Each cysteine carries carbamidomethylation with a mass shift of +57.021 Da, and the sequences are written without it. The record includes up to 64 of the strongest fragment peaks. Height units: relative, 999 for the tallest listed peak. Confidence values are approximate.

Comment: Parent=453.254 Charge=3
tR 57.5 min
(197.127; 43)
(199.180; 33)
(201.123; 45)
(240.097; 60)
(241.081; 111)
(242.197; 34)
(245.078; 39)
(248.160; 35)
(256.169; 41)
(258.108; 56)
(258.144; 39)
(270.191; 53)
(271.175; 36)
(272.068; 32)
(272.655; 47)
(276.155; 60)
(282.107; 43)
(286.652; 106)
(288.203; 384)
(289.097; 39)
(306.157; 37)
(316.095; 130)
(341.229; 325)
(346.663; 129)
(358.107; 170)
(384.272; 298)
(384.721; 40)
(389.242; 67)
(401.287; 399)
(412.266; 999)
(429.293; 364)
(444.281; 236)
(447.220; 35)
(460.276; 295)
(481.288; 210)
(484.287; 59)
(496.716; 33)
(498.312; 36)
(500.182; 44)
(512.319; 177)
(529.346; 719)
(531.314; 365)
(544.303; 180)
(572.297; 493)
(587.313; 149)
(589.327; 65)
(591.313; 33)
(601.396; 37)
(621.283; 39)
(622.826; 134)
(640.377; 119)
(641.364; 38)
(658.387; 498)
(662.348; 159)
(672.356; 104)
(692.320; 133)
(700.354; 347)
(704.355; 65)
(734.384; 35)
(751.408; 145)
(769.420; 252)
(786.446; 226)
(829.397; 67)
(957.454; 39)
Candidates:
1) RIAACQEQILR (0.99)
Mods: only the fixed ones
Formula: C56H100N20O17S
Bonds covered: 8 of 10
Species: Homo sapiens
Order not shown by the fragments: R1-I2, L10-R11
Identified fragments:
(197.127; 43) (none)
(199.180; 33) (none)
(201.123; 45) (none)
(240.097; 60) (int(QE-H2O))
(241.081; 111) (none)
(242.197; 34) (a2)
(245.078; 39) (none)
(248.160; 35) (none)
(256.169; 41) (none)
(258.108; 56) (int(QE))
(258.144; 39) (none)
(270.191; 53) (b2)
(271.175; 36) (y2-NH3)
(272.068; 32) (none)
(272.655; 47) (none)
(276.155; 60) (none)
(282.107; 43) (none)
(286.652; 106) (b5²⁺)
(288.203; 384) (y2)
(289.097; 39) (int(CQ))
(306.157; 37) (none)
(316.095; 130) (none)
(341.229; 325) (b3)
(346.663; 129) (none)
(358.107; 170) (none)
(384.272; 298) (a4)
(384.721; 40) (y6-H2O²⁺)
(389.242; 67) (none)
(401.287; 399) (y3)
(412.266; 999) (b4)
(429.293; 364) (none)
(444.281; 236) (none)
(447.220; 35) (none)
(460.276; 295) (none)
(481.288; 210) (none)
(484.287; 59) (none)
(496.716; 33) (none)
(498.312; 36) (none)
(500.182; 44) (none)
(512.319; 177) (y4-NH3)
(529.346; 719) (y4)
(531.314; 365) (none)
(544.303; 180) (a5)
(572.297; 493) (b5)
(587.313; 149) (none)
(589.327; 65) (none)
(591.313; 33) (none)
(601.396; 37) (none)
(621.283; 39) (none)
(622.826; 134) (none)
(640.377; 119) (y5-H2O)
(641.364; 38) (y5-NH3)
(658.387; 498) (y5)
(662.348; 159) (none)
(672.356; 104) (a6)
(692.320; 133) (none)
(700.354; 347) (b6)
(704.355; 65) (none)
(734.384; 35) (none)
(751.408; 145) (none)
(769.420; 252) (y6-NH3)
(786.446; 226) (y6)
(829.397; 67) (b7)
(957.454; 39) (b8)

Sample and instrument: The biological source of the sample is Homo sapiens. The sample: material: cell lysate tryptic digest; method: 1D RP UHPLC-MS/MS, 600 min gradient. Enzyme used for proteolysis: trypsin. The data were collected using HCD fragmentation.